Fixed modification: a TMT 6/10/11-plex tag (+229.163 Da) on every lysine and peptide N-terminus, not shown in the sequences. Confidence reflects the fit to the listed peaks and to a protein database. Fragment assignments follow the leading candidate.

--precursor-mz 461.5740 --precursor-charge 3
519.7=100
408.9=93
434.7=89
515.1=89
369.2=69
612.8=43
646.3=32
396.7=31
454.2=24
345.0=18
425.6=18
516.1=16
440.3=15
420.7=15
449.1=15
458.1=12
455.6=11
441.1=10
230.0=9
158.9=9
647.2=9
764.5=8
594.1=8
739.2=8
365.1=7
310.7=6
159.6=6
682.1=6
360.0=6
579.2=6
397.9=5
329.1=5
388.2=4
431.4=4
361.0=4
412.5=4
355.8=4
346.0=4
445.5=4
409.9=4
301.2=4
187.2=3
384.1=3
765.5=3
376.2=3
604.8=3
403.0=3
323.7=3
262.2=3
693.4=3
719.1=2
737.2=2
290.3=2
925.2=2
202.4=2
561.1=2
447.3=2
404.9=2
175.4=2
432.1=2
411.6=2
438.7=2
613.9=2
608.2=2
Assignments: immonium W (158.9) | y4 2+ (230.0) | y2 (262.2) | y6 2+ (323.7) | b4 2+ (369.2) | b2 (388.2) | b5-H2O 2+ (425.6) | b5 2+ (434.7) | y4-H2O (440.3) | b6-H2O 2+ (454.2) | parent-H2O 3+ (455.6) | y4 (458.1) | y5 (515.1) | y5 iso1 (516.1) | b9 2+ (604.8) | y6 (646.3) | y6 iso1 (647.2) | b4 (737.2) | b6 (925.2)
Peptide call: SAWYMGPVSR
Estimated probability: 0.99
Calculated monoisotopic mass: 1381.7015 Da | Precursor mass error: -1.0 ppm | Explained intensity: 47% | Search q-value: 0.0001 | From protein: Crk-like protein (CRKL, P46109) | Protein positions: 12-21 | Observed mass: 1381.700 Da

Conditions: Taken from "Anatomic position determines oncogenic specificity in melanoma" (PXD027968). In terms of species, the sample is from Homo sapiens. Conditions of this sample: strain: WM3918; material: melanoma cells; genotype: CRKL overexpression; extract: anti-V5 immunoprecipitation; multiplexed groups: V5-tagged CRKL bait (6 replicates) and untagged CRKL control (5 replicates). Cleaved with trypsin. Acquired on Orbitrap Fusion Lumos with CID. Fragment masses are of low resolution, good to about 0.5 m/z.